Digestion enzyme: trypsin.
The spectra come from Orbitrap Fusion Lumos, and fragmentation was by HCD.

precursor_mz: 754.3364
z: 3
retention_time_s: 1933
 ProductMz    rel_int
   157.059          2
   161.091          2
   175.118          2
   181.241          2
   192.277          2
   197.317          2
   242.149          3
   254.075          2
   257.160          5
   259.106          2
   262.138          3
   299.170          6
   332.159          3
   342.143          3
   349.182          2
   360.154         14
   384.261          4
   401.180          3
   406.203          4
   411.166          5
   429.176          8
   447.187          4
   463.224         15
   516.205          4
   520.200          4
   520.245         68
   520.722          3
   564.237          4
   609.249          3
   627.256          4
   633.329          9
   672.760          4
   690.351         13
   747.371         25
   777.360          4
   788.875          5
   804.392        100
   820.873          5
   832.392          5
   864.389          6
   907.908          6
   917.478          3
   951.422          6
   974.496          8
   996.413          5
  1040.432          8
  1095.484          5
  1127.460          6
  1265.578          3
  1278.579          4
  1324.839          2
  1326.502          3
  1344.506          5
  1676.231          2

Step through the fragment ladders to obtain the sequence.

Precursor (3+) at m/z 754.3364: neutral mass 2259.987 Da.

y series read C-terminus first; origin at water plus a proton (19.018):
y1 175.118: +156.100 = R
y3 349.182: +174.064 = possibly S + S
y4 406.203: +57.021 = G
y5 463.224: +57.021 = G
y6 520.245: +57.021 = G
y7 633.329: +113.084 = L/I
y8 690.351: +57.022 = G
y9 747.371: +57.020 = G
y10 804.392: +57.021 = G
y11 917.478: +113.086 = L/I
y12 974.496: +57.018 = G
y(n) 1278.579: +304.083 = a stretch that the mass alone does not identify
Between the last y ion and the whole peptide (MH+): 982.42 = a stretch that the mass alone does not identify

b ladder as read from the N-terminus, with a proton (1.007) as the base:
b2 259.106: +258.099 = possibly E + E
b3 360.154: +101.048 = T
b4 447.187: +87.033 = S
b(n) 1040.432: +593.245 = a stretch that the mass alone does not identify
b(n) 1127.460: +87.028 = S
b(n) 1344.506: +217.046 = a gap consistent with C(+57.02) + G

Joining the ladders at b 447.187 and y 1278.579: 536.24 = a stretch that the mass alone does not identify
Joining the ladders at b 1040.432 and y 1278.579: 57.01 = G
Joining the ladders at b 1127.460 and y 974.496: 160.05 = C(+57.02)

These steps get as far as (258.099 Da)TS(536.24 Da)GSC[+57.0215]GLGGGLGGG(174.064 Da)R, leaving the gaps open. Any L could be I.

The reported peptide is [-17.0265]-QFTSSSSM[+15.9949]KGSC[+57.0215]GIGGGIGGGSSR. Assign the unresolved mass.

258.099: [-17.0265]-QF, 258.100 by calculation
536.24: SSSM[+15.9949]K, 536.226 by calculation
174.064: SS, 174.064 by calculation
Total: 2259.985 Da calculated, 2259.987 Da from the precursor.

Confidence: 99%
Peak annotations: 175.12 y1, 259.11 b2, 332.16 a3, 342.14 b3-H2O, 349.18 y3, 360.15 b3, 406.20 y4, 429.18 b4-H2O, 447.19 b4, 463.22 y5, 516.21 b5-H2O, 520.25 y6, 520.72 b10²⁺, 564.24 b11²⁺, 633.33 y7, 672.76 b13²⁺, 690.35 y8, 747.37 y9, 777.36 y17²⁺, 788.88 y18-CH4SO²⁺, 804.39 y10, 820.87 y18²⁺, 832.39 y19-CH4SO²⁺, 864.39 y19²⁺, 907.91 y20²⁺, 917.48 y11, 951.42 y21²⁺, 974.50 y12, 1040.43 b10, 1127.46 b11, 1278.58 y15, 1326.50 b13-H2O, 1344.51 b13